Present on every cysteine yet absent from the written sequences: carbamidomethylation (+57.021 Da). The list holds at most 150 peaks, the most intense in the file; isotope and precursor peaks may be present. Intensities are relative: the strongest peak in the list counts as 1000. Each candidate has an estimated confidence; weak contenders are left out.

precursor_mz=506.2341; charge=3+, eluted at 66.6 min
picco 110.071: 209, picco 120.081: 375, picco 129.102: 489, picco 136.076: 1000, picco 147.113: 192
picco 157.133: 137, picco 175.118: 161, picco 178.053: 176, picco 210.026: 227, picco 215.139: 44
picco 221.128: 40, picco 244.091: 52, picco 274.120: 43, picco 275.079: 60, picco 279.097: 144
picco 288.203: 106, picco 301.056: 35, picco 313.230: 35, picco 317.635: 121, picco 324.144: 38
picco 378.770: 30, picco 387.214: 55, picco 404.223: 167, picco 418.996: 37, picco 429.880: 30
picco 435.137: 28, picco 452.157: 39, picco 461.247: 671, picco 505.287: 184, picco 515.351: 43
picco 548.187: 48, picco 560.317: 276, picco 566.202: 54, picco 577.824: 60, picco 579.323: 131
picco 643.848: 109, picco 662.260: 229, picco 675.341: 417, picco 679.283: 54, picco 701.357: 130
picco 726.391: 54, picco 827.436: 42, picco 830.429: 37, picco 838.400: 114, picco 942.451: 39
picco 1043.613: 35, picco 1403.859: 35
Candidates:
- QYCNIYDVGTQR | 99%
Modifications: only the fixed ones
Intensity explained: 51%
Bonds covered: 8 of 11
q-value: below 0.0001
From protein: Peptidase A1 domain-containing protein (asp-2, Q86NE0)
Species: Caenorhabditis elegans
Precursor neutral mass: 1515.680 Da
Order taken from the database: Q1-C3, T10-Q11
Identified fragments: immonium Y 136.076; y4 461.247; y6 675.341; y5 560.317; b5-NH3 662.260; y3 404.223; y1 175.118; internal YD 279.097; y7 838.400; internal CN 275.079; b4 566.202; b5 679.283; b4-H2O 548.187; b2-H2O 274.120; b3 452.157; b3-NH3 435.137

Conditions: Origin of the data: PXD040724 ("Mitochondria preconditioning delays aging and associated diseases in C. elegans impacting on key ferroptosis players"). Sampled organism(s): Caenorhabditis elegans. The sample: material: whole worms; extract: tryptic digest of worm lysate. Protein digestion was performed with trypsin. Which instrument? Q Exactive.